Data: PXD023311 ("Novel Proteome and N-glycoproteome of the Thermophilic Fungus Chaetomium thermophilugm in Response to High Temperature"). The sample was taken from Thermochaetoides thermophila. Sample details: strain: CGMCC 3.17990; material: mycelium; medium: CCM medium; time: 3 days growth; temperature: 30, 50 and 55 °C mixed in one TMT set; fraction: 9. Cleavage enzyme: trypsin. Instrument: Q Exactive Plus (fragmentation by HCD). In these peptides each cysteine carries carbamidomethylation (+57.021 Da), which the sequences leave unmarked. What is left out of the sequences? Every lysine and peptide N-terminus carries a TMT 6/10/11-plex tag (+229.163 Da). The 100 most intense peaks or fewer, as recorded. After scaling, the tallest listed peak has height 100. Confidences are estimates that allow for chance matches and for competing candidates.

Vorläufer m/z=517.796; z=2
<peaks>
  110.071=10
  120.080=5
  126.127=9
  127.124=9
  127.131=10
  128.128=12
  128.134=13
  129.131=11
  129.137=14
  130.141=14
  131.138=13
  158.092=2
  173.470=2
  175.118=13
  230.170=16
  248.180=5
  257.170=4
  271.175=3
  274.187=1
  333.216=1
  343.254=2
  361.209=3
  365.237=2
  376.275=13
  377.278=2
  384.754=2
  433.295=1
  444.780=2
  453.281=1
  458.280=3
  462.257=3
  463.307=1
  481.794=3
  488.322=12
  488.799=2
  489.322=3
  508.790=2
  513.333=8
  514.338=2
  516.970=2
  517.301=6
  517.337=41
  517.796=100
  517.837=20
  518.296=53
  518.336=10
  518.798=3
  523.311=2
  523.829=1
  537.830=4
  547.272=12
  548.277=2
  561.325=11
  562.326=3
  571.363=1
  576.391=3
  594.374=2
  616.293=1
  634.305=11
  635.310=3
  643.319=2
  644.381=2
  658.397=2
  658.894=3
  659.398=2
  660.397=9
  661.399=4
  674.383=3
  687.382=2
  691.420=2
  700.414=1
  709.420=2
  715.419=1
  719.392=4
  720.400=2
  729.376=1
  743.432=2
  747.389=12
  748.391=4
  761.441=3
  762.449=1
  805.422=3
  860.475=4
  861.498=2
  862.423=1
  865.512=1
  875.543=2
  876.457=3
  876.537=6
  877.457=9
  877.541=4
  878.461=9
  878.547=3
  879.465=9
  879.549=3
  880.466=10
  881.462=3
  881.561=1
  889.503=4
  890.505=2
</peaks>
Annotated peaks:
  175.118 y1 +R
  488.322 y4 +SIL
  674.383 y6 +AD
  361.209 b1 +M
  547.272 b3 +AD
  634.305 b4 +S
  747.389 b5 +I
  860.475 b6 +L
  158.092 y1-NH3
  271.175 y2-NH3
  616.293 b4-H2O
  729.376 b5-H2O
  333.216 a1
  719.392 a5
  508.790 precursor-H2O²⁺
  517.796 precursor²⁺
  230.170 intact tag
  126.127 reporter ion
  127.124 reporter ion
  127.131 reporter ion
  128.128 reporter ion
  128.134 reporter ion
  129.131 reporter ion
  129.137 reporter ion
  130.141 reporter ion
  131.138 reporter ion
  489.322 y4 M+1
  518.296 precursor²⁺ M+1
  518.798 precursor²⁺ M+2
  548.277 b3 M+1
  635.310 b4 M+1
  720.400 a5 M+1
  748.391 b5 M+1
Suggested sequence: MADSILR
How sure: 90%
Other contenders: MADSLLR (confidence 10%)
PTMs: only the fixed ones
Chemical formula: C41[13C]4H80N11[15N]O13S
Theoretical neutral mass: 1033.5793 Da
Residues the ladder does not order: A2-D3